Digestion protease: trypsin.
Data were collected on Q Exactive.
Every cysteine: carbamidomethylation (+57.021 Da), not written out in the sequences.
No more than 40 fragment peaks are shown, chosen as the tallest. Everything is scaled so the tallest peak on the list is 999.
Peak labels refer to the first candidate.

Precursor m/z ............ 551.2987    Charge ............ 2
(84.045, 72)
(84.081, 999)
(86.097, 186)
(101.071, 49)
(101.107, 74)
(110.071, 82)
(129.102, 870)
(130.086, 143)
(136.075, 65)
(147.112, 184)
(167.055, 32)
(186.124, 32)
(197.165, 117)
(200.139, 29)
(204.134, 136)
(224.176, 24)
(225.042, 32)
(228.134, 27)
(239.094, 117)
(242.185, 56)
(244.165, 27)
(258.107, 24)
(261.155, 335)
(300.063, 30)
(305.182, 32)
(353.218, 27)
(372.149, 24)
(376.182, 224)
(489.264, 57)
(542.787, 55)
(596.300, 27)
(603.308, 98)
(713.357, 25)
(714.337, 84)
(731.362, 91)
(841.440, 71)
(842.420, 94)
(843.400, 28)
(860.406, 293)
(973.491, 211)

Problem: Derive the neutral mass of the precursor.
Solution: The neutral mass is 1100.583 Da, from (m/z − 1.00728) × 2.

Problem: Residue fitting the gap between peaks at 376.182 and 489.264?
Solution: They sit 113.082 apart, and that matches leucine or isoleucine (L/I) (residue mass 113.084).

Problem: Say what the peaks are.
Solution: 84.045 (immonium E-H2O), 84.081 (immonium K-NH3), 86.097 (immonium L/I), 101.071 (immonium Q), 101.107 (a1+), 129.102 (y1-H2O+), 130.086 (y1-NH3+), 147.112 (y1+), 186.124 (y2-H2O+), 200.139 (int NI-CO), 204.134 (y2+), 224.176 (b2-H2O+), 228.134 (int NI), 242.185 (b2+), 258.107 (int EQ), 261.155 (y3+), 353.218 (b3-H2O+), 372.149 (int EQN), 376.182 (y4+), 489.264 (y5+), 542.787 (parent-NH3++), 596.300 (b5-NH3+), 603.308 (y6+), 713.357 (y7-H2O+), 714.337 (y7-NH3+), 731.362 (y7+), 841.440 (b7+), 860.406 (y8+), 973.491 (y9+)

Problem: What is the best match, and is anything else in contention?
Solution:
#1 KLEQNIDGGK: 99%

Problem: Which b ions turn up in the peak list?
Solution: b2 and b7.

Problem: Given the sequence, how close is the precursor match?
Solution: Calculation gives m/z 551.2986, hence an error of +0.2 ppm.